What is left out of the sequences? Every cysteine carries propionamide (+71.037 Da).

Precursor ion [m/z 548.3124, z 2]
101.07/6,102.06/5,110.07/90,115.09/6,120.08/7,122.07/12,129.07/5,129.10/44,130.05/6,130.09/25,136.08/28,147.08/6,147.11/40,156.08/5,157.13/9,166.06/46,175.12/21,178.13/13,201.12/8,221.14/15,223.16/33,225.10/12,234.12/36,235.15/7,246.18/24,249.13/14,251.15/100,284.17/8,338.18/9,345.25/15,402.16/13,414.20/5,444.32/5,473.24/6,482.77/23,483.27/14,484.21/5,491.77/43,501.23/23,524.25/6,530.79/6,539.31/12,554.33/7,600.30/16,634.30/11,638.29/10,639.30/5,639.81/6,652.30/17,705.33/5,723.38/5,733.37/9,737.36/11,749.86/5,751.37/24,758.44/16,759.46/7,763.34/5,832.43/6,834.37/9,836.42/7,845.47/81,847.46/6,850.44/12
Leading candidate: LHSGEQVVVK
Estimated confidence: 0.99
Competing matches: nothing close
Elemental formula: C48H82N14O15; Precursor error: +1.7 ppm; Share of listed intensity explained: 63%; Backbone bonds with an ion: 8 of 9; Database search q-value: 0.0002
Assignments:
y1: 147.11
y2: 246.18
y3: 345.25
y4: 444.32
y7: 758.44
y8: 845.47
y9++: 491.77
b2: 251.15
b3: 338.18
b5: 524.25
b6: 652.30
b7: 751.37
b8: 850.44
y1-H2O: 129.10
y1-NH3: 130.09
y9-H2O++: 482.77
b6-H2O: 634.30
b7-H2O: 733.37
b8-H2O: 832.43
a2: 223.16
a7: 723.38
prec-H2O++: 539.31
int(HS): 225.10
int(SGEQ): 402.16
int(GEQV): 414.20
imm Q: 101.07
imm E: 102.06
imm H: 110.07

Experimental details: Digest: trypsin. The mass spectrometer used for acquisition was Q Exactive.